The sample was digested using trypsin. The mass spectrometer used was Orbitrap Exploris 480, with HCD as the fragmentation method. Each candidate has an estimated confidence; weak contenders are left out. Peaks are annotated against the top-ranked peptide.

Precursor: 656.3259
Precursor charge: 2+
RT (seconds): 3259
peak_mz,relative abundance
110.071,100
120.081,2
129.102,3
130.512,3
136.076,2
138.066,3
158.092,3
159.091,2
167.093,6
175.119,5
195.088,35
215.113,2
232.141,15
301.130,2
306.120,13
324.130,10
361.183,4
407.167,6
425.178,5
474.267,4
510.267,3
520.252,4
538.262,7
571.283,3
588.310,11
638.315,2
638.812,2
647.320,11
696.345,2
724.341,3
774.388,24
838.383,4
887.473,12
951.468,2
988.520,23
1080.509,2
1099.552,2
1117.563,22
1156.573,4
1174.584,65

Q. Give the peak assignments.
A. 110.071 = H immonium, 158.092 = y1-NH3, 159.091 = W immonium, 167.093 = a2, 175.119 = y1, 195.088 = b2, 215.113 = y2-NH3, 232.141 = y2, 301.130 = internal-WN, 306.120 = b3-H2O, 324.130 = b3, 361.183 = y3, 407.167 = b4-H2O, 425.178 = b4, 474.267 = y4, 510.267 = a5, 520.252 = b5-H2O, 538.262 = b5, 571.283 = y5-NH3, 588.310 = y5, 647.320 = precursor-H2O^2+, 696.345 = a6, 724.341 = b6, 774.388 = y6, 838.383 = b7, 887.473 = y7, 951.468 = b8, 988.520 = y8, 1080.509 = b9, 1099.552 = y9-H2O, 1117.563 = y9, 1156.573 = y10-H2O, 1174.584 = y10

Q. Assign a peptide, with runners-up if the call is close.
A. HGETLWNIEGR (prob. 0.99)

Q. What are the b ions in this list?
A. b2, b3, b4, b5, b6, b7, b8 and b9.